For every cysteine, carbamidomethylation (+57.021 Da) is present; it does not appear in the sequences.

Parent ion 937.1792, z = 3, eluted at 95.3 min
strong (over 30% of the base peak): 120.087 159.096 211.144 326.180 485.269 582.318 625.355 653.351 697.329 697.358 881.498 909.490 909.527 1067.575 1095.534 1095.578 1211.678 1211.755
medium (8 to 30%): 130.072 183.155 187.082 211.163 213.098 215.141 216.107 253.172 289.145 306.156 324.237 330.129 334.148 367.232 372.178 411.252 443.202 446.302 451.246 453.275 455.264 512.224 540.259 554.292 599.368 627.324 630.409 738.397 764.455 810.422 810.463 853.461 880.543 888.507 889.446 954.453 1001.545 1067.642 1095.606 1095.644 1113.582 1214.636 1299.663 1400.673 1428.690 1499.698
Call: SQLRPDIVWFGEAVPLLEEAISLVK, firm, 99%
Modified residues: none | Chemical formula: C131H209N31O37 | Calculated mass: 2808.5426 Da | Precursor error: -9.5 ppm | Matched intensity: 34% | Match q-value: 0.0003 | Protein match: NAD-dependent protein deacylase (cobB, A0AB74KLE8) | Stretches of unproven order: S1-R4, F10-G11, A13-V14, P15-L17, A20-I21, S22-K25
Peaks accounted for: y4 at 446.302, y6 at 630.409, y8 at 888.507, y11 at 1211.755, b4 at 485.269, b5 at 582.318, b6 at 697.358, b7 at 810.463, b8 at 909.527, b8++ at 455.264, b9 at 1095.606, b11 at 1299.663, b12 at 1428.690, y4-NH3++ at 215.141, int(EEA) at 330.129, int(LEE) at 372.178, int(PLLE) at 453.275, int(PLLEEA) at 653.351

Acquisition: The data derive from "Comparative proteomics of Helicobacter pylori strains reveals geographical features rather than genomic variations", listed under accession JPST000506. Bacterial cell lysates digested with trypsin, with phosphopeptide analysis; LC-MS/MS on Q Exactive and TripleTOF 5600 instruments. Sample conditions: organism: Helicobacter pylori. Digestion: trypsin.